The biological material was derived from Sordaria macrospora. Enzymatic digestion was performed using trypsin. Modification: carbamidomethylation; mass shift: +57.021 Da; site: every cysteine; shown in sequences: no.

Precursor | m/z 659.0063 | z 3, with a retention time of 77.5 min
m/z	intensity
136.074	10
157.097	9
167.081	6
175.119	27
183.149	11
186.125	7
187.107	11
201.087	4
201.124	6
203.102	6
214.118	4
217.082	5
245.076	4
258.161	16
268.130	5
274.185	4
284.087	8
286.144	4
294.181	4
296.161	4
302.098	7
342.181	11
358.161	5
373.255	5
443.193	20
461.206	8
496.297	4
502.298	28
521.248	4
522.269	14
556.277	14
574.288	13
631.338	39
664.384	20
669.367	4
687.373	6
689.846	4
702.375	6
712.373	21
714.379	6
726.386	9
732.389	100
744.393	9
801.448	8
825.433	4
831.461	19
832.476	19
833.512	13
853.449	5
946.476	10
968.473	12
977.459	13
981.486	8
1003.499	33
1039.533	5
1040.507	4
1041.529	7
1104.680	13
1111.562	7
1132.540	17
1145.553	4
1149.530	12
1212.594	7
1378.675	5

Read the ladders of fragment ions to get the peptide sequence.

Precursor: m/z 659.0063; charge: 3+; neutral mass: 1973.997 Da.

From a start of water plus a proton (19.018), the y ions read from the C-terminal end:
y1 175.119: +156.101 = R
y2 274.185: +99.066 = V
y3 373.255: +99.070 = V
y4 502.298: +129.043 = E
y5 631.338: +129.040 = E
y6 732.389: +101.051 = T
y7 831.461: +99.072 = V
y8 946.476: +115.015 = D
y9 1003.499: +57.023 = G
y10 1132.540: +129.041 = E
MH+ - last y ion: 842.46 = unidentified residues

The b-ion series, read from the N-terminus, with a start of 1.007 (one proton):
b2 201.087: +200.080 = possibly A + E
b4 461.206: +260.119 = possibly L/I + M(+15.99), or P + Y
b5 574.288: +113.082 = L/I
b6 687.373: +113.085 = L/I
b7 744.393: +57.020 = G

Given the precursor mass, the b ion at 744.393 and the y ion at 1132.540 break bonds that are 99.08 apart: V

Combined: [200.080 Da][260.119 Da]LLGVEGDVTEEVVR. These steps give only the mass of each gap. I and L are not distinguished.

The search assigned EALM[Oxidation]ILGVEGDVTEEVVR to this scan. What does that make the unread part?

Gap 200.080 -> EA (200.080)
Gap 260.119 -> LM[Oxidation] (260.119)
Its calculated mass is 1973.998 Da, and the precursor gives 1973.997.

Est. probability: 0.99
Peaks accounted for: 157.097 = int(GV); 175.119 = y_1; 201.087 = b_2; 201.124 = int(VT); 274.185 = y_2; 284.087 = int(EGD-H2O); 296.161 = b_3-H2O; 302.098 = int(EGD); 358.161 = int(EEV); 373.255 = y_3; 443.193 = b_4-H2O; 461.206 = b_4; 502.298 = y_4; 556.277 = b_5-H2O; 574.288 = b_5; 631.338 = y_5; 669.367 = b_6-H2O; 687.373 = b_6; 714.379 = y_6-H2O; 726.386 = b_7-H2O; 732.389 = y_6; 744.393 = b_7; 831.461 = y_7; 946.476 = y_8; 1003.499 = y_9; 1132.540 = y_10